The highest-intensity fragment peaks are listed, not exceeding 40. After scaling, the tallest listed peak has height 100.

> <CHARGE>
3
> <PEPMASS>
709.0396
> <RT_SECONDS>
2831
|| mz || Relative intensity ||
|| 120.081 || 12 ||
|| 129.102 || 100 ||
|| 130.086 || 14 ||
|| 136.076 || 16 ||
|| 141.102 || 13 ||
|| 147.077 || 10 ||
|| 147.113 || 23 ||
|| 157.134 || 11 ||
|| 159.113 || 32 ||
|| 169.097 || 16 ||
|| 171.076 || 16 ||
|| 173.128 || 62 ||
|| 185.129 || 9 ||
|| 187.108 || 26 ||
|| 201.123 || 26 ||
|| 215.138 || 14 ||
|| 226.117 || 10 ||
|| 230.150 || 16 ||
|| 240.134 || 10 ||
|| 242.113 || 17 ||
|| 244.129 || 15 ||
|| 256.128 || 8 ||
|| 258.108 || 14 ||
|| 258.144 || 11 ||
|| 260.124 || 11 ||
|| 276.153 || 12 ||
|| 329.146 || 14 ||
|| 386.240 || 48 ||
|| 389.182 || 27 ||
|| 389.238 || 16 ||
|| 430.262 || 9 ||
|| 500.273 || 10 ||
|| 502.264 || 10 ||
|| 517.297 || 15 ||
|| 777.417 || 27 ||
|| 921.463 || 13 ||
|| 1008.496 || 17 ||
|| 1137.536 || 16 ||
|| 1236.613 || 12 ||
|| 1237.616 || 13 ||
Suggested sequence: VSSTALTTKVESGSPYQLEK, probability 0.99
Chemical formula: C92H153N23O34
Precursor error: +0.9 ppm
Order not shown by the fragments: V1-S2, S3-K9, G13-S14, P15-Y16
Explained peaks: 147.113 = y_1; 276.153 = y_2; 389.238 = y_3; 517.297 = y_4; 777.417 = y_6; 921.463 = y_8; 1008.496 = y_9; 1137.536 = y_10; 1236.613 = y_11; 187.108 = b_2; 129.102 = y_1-H2O; 130.086 = y_1-NH3; 258.144 = y_2-H2O; 500.273 = y_4-NH3; 169.097 = b_2-H2O; 256.128 = b_3-H2O; 159.113 = a_2; 242.113 = internal GSP; 260.124 = internal STA; 329.146 = internal SGSP; 389.182 = internal PYQ; 430.262 = internal TTKV; 502.264 = internal PYQL; 136.076 = immonium Y; 1237.616 = y_11 iso1

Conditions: Recorded for this sample: material: conidial surface peptides (trypsin shaving); medium: potato dextrose agar. Proteolytic enzyme: trypsin. Note that the instrument was Q Exactive HF.